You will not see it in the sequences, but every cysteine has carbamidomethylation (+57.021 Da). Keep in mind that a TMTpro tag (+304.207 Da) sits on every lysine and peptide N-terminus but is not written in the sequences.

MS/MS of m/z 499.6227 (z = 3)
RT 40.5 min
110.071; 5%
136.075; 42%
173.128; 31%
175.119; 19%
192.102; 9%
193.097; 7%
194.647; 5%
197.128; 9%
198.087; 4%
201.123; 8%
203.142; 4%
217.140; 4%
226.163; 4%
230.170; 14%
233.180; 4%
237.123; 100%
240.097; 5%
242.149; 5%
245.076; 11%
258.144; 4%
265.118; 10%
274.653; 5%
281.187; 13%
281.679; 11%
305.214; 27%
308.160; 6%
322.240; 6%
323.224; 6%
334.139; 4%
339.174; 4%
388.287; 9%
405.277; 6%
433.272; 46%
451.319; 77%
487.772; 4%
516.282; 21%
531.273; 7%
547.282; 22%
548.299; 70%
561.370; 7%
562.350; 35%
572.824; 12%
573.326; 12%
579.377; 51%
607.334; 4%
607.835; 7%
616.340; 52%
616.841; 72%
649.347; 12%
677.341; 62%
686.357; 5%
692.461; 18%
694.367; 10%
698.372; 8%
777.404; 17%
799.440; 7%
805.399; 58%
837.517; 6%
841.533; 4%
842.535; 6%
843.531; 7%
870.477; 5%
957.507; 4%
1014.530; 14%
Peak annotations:
451.319 → y1
548.299 → b2
677.341 → b3
805.399 → b4
579.377 → y2
433.272 → b1
562.350 → y2-NH3
305.214 → tag ion
692.461 → y3
777.404 → a4
649.347 → a3
281.679 → y2-NH3(2+)
561.370 → y2-H2O
531.273 → b2-NH3
405.277 → a1
226.163 → y1(2+)
Top hit: QDEQLQK
ID confidence: secure, 99%
Competing matches: n/a
Mass error: -1.9 ppm
Matched intensity: 44%
Bonds covered: 6 of 6
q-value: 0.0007
Organism: Homo sapiens
Precursor neutral mass: 1495.846 Da

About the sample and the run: Organism of origin: Homo sapiens. The enzyme used for digestion was trypsin. MS instrument: Orbitrap Exploris 480 | fragmentation: HCD.